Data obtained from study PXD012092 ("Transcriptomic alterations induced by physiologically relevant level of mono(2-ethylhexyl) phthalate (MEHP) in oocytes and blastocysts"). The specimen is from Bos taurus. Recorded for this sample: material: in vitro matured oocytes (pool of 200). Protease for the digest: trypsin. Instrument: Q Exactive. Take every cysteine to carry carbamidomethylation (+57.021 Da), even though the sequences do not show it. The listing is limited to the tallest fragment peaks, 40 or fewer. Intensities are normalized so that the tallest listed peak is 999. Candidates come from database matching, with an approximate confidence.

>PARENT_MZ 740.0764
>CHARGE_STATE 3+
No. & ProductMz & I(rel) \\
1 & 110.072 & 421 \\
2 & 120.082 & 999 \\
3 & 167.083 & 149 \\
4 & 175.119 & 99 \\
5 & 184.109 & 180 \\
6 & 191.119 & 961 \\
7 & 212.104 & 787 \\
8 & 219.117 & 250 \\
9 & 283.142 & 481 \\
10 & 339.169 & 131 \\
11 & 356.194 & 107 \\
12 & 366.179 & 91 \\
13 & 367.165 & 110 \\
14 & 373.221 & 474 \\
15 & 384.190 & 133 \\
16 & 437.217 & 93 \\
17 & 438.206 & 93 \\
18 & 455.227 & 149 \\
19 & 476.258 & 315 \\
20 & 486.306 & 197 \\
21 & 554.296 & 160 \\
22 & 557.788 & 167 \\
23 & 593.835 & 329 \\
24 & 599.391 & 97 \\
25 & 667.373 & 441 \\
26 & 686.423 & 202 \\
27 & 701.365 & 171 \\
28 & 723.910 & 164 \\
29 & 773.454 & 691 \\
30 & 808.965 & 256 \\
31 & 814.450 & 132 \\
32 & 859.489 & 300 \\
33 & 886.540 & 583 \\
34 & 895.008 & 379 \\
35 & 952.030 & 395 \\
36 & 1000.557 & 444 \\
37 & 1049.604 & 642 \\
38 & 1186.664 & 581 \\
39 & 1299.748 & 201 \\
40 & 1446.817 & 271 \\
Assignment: AFPNATAVFIHYLSSLLPTR
Posterior probability: 99%
Calculated monoisotopic mass: 2217.1946 Da
Backbone bonds with an ion: 16 of 19
Order not fixed by the main ion series: A1-F2, A7-V8, P18-T19
Fragment annotation:
- 175.119: y1+
- 373.221: y3+
- 486.306: y4+
- 599.391: y5+
- 686.423: y6+
- 773.454: y7+
- 886.540: y8+
- 1049.604: y9+
- 1186.664: y10+
- 593.835: y10++
- 1299.748: y11+
- 1446.817: y12+
- 723.910: y12++
- 808.965: y14++
- 859.489: y15++
- 895.008: y16++
- 952.030: y17++
- 1000.557: y18++
- 667.373: y18+++
- 356.194: y3-NH3+
- 191.119: a2+
- 184.109: int(PN-CO)
- 212.104: int(PN)
- 283.142: int(PNA)
- 384.190: int(PNAT)
- 455.227: int(PNATA)
- 554.296: int(PNATAV)
- 110.072: immonium H
- 120.082: immonium F